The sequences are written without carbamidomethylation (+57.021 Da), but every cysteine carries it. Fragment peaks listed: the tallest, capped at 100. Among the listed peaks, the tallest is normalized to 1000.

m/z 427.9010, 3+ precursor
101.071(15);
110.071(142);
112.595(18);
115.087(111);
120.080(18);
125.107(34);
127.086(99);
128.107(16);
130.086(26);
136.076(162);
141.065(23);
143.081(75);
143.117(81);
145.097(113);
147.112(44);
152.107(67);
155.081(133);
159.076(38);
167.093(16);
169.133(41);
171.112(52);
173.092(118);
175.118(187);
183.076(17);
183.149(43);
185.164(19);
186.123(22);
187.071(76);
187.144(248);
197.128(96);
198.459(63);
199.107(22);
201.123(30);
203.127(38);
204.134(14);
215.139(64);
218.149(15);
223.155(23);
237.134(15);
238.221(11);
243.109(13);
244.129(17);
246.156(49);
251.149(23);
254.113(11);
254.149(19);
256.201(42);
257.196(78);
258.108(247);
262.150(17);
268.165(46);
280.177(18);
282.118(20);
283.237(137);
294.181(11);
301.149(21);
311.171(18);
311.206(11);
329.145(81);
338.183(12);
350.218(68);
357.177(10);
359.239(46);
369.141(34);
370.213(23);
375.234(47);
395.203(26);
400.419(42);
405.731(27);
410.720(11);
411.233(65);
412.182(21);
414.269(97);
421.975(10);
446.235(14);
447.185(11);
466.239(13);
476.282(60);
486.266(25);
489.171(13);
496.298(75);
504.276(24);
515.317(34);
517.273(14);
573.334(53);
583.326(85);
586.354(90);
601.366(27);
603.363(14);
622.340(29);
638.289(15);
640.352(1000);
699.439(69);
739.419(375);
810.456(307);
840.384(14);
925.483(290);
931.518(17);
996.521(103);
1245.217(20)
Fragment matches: {"imm(H)": 110.071, "int(AA-CO)": 115.087, "int(AA)": 143.081, "int(AV-CO)": 143.117, "int(TA-CO)": 145.097, "int(AD-CO)": 159.076, "int(AV)": 171.112, "int(TA)": 173.092, "y1+": 175.118, "int(AD)": 187.071, "a2+": 187.144, "b2-H2O+": 197.128, "b2+": 215.139, "int(HI-CO)": 223.155, "int(TAA)": 244.129, "y2+": 246.156, "int(HI)": 251.149, "int(AAD)": 258.108, "b3-H2O+": 268.165, "int(GSH)": 282.118, "int(AADA)": 329.145, "int(SHI)": 338.183, "int(ADAV)": 357.177, "y3+": 359.239, "y7++": 370.213, "int(GSHI)": 395.203, "y8++": 405.731, "y4+": 496.298, "y5+": 583.326, "y6-H2O+": 622.340, "y6+": 640.352, "y7+": 739.419, "y8+": 810.456, "y9+": 925.483, "y10+": 996.521}
Plausible peptides: {"LTAADAVGSHIAR": "99%"}
Theoretical neutral mass: 1280.6837 Da | Mass error: -2.0 ppm | Intensity explained: 65% | Precursor neutral mass: 1280.681 Da | Order not fixed by the main ion series: L1-T2
Apparently also in the isolation window: GPLATPIGK (2+), giving y1+ 147.112, b2+ 155.081, y2+ 204.134, y4+ 414.269, y5+ 515.317, y6+ 586.354, y7+ 699.439

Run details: Sampled organism(s): Schistosoma mansoni. The sample: material: esophageal fragment of adult worm; time: adult, 45 days after mouse infection. The protein sample was treated with trypsin for digestion. The mass spectrometer used for acquisition was Q Exactive HF.